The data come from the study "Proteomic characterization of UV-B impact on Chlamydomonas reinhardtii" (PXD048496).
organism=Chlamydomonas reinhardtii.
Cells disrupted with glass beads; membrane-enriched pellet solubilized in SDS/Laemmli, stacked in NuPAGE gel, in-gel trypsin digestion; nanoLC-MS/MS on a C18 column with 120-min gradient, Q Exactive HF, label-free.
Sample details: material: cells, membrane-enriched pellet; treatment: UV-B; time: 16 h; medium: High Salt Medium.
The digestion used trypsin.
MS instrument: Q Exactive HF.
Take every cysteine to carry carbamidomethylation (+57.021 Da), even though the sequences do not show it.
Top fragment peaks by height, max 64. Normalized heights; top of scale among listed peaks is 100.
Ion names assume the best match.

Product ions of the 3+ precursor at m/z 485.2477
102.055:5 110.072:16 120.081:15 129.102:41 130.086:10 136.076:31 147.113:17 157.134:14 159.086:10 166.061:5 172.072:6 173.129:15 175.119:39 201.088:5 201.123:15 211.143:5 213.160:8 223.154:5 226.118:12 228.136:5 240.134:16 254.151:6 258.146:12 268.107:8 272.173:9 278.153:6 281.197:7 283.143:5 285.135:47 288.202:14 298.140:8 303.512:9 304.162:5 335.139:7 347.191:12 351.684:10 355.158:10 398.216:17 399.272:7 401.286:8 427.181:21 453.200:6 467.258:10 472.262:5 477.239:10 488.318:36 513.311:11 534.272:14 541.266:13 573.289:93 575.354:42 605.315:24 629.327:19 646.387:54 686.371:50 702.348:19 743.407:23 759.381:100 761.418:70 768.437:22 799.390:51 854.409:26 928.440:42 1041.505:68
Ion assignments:
ion	m/z
y1+ +R	175.119
y2+ +I	288.202
y3+ +L	401.286
y4+ +S	488.318
y5+ +S	575.354
y6+ +A	646.387
y7+ +D	761.418
b2+ +GN	172.072
b3+ +Y	335.139
y7-H2O+	743.407
immonium E	102.055
immonium Y	136.076
Best hit: GNYTEKDASSLIR, probability 0.99
Chemical formula: C61H100N18O23; Intensity explained: 25%; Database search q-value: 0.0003; Precursor neutral mass: 1452.721 Da